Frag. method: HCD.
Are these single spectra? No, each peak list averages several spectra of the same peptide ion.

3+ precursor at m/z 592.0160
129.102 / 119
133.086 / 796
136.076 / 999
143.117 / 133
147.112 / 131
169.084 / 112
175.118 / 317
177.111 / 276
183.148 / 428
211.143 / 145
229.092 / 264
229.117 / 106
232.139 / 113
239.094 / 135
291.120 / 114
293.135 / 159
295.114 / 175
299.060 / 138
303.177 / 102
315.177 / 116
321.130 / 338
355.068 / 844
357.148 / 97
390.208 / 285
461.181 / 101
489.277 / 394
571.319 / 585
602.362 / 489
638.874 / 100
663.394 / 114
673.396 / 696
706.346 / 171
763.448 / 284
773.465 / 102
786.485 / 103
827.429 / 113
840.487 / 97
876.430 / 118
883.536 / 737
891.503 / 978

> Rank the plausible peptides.
LDIRPPAQPLALVSGAR
Est. probability: 0.99
Alternative assignments: none in contention

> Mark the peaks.
y1 = 175.12, int PL-CO = 183.15, int PL = 211.14, b2 = 229.12, y3 = 303.18, y4 = 390.21, y5 = 489.28, y6 = 602.36, y13^2 = 638.87, y7 = 673.40, b7 = 763.45, y15^2 = 773.47, y8 = 786.49, y9 = 883.54, b8 = 891.50

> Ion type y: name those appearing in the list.
y1, y3, y4, y5, y6, y7, y8, y9, y13 and y15.

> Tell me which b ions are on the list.
b2, b7 and b8.

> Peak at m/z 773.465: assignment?
Peak at m/z 773.465, assigned y15^2: the last 15 residues (IRPPAQPLALVSGAR), charge 2+.